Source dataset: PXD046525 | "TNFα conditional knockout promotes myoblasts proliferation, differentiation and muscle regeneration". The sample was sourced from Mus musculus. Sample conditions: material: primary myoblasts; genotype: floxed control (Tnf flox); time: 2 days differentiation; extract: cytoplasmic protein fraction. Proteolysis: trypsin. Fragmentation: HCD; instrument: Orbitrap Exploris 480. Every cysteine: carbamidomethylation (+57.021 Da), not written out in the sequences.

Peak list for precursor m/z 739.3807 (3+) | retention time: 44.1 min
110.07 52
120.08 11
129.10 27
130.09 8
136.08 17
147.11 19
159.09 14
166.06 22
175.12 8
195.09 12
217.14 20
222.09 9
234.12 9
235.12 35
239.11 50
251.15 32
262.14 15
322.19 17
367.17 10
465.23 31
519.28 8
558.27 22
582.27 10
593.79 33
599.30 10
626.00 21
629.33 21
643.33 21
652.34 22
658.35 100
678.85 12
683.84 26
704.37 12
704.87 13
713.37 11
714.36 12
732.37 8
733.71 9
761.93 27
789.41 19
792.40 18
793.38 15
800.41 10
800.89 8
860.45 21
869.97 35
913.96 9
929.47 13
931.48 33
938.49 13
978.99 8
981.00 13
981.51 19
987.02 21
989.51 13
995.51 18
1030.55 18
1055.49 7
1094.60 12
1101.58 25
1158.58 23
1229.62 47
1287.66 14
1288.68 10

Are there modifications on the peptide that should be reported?
No modifications to list.

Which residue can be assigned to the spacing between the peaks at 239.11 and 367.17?
The residue matching the gap of 128.06 is glutamine (Q), residue mass 128.06.

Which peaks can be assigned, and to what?
imm(H) at 110.07, y1-H2O at 129.10, y1-NH3 at 130.09, y1 at 147.11, imm(W) at 159.09, b2 at 239.11, int(LH) at 251.15, y2 at 262.14, b3 at 367.17, b8++ at 465.23, y5 at 519.28, b9++ at 558.27, b5 at 582.27, b10++ at 593.79, b11++ at 643.33, b12++ at 678.85, b13++ at 714.36, precursor-NH3+++ at 733.71, y8 at 789.41, b7 at 792.40, y9 at 860.45, b8 at 929.47, y10 at 931.48, y19-NH3++ at 981.00, y19-NH3++ isotope at 981.51, y19++ at 989.51, y11 at 1030.55, y12 at 1101.58, y13 at 1287.66

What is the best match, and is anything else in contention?
THQNTPLHWAVAAGNVSAVDK (99%)